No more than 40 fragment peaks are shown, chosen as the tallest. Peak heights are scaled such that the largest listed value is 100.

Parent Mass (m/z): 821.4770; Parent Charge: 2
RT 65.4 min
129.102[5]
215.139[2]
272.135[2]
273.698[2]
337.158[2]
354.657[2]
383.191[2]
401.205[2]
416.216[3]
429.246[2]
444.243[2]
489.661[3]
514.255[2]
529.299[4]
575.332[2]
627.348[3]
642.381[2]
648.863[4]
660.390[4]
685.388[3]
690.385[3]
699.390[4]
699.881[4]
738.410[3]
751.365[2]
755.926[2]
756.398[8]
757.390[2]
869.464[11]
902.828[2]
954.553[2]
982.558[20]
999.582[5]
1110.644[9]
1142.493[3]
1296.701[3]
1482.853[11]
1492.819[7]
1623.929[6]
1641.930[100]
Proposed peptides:
  DRLEIELLKGETIL [0.99]
Modifications: none
Elemental formula: C73H128N18O24
Monoisotopic mass: 1640.9349 Da
Intensity explained: 74%
Backbone bonds with an ion: 10 of 13
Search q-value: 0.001
Protein: Vascular cell adhesion protein 1 (VCAM1, P19320)
Position in protein: 434-447
Organism: Homo sapiens
Observed mass: 1640.939 Da
Fragment matches: 1641.93 precursor | 982.56 b8 | 869.46 b7 | 1110.64 b9 | 756.40 b6 | 1492.82 b13-H2O | 660.39 y6 | 648.86 b11++ | 699.39 b12++ | 1296.70 b11 | 690.39 b12-H2O++ | 416.22 int KGET | 627.35 b5 | 755.93 b13++ | 575.33 b10-H2O++ | 642.38 y6-H2O | 401.21 int GETI | 272.14 b2 | 514.26 b4

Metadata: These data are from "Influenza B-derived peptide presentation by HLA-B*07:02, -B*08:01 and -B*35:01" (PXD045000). Species: Homo sapiens. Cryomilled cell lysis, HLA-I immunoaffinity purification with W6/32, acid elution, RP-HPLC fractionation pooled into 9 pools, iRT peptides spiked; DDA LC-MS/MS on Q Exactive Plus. Conditions of this sample: strain: C1R.B*07:02; material: B-lymphoblastoid cells; genotype: transfected with HLA-B*07:02; treatment: uninfected; extract: HLA class I peptides immunopurified with W6/32 antibody; fraction: pool 7. Was there a digestion step? No, the peptides were measured without protease treatment.